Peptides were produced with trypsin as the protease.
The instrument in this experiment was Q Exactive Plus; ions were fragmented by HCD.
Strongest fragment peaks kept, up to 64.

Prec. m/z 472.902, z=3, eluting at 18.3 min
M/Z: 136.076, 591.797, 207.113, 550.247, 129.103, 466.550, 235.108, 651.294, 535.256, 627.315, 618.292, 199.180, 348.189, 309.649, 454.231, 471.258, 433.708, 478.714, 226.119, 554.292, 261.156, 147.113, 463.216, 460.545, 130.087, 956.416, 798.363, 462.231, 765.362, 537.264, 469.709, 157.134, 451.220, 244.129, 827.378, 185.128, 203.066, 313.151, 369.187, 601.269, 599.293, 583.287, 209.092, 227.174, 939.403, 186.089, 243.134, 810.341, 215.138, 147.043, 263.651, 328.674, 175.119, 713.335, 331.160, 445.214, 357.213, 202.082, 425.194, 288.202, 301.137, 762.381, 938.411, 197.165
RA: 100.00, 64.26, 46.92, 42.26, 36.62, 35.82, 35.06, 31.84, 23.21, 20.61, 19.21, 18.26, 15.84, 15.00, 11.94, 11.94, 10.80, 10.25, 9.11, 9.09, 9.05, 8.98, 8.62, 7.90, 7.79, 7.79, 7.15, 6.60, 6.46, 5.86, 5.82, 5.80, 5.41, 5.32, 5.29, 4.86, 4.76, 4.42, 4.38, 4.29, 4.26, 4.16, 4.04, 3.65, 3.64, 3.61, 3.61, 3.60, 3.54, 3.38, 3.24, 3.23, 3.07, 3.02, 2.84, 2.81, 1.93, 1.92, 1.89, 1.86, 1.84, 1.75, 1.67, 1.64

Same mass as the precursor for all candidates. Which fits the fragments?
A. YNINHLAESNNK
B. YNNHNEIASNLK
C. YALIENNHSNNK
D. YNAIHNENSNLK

Result: C, YALIENNHSNNK.

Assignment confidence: firm
Matched peaks: y1 = 147.113 | y2 = 261.156 | y4 = 462.231 | y5 = 599.293 | y6 = 713.335 | y7 = 827.378 | y8 = 956.416 | y8^2+ = 478.714 | y9^2+ = 535.256 | y10^2+ = 591.797 | y11^2+ = 627.315 | b2 = 235.108 | b3 = 348.189 | y1-18 = 129.103 | y1-17 = 130.087 | y2-17 = 244.129 | y7-17 = 810.341 | y8-18 = 938.411 | y8-17 = 939.403 | y8-18^2+ = 469.709 | y10-17^2+ = 583.287 | a2 = 207.113 | internal AL-28 = 157.134 | internal AL = 185.128 | internal LI-28 = 199.180 | internal SN = 202.082 | internal IE-28 = 215.138 | internal LI = 227.174 | internal IE = 243.134 | immonium Y = 136.076
Apparently also in the isolation window: KLDNM(+15.99)FTSDSNK/3 at m/z 472.55, with b3 = 357.213 | y4 = 463.216 | b4 = 471.258 | y5 = 550.247 | b5 = 618.292 | y6 = 651.294 | b6 = 765.362 | y7 = 798.363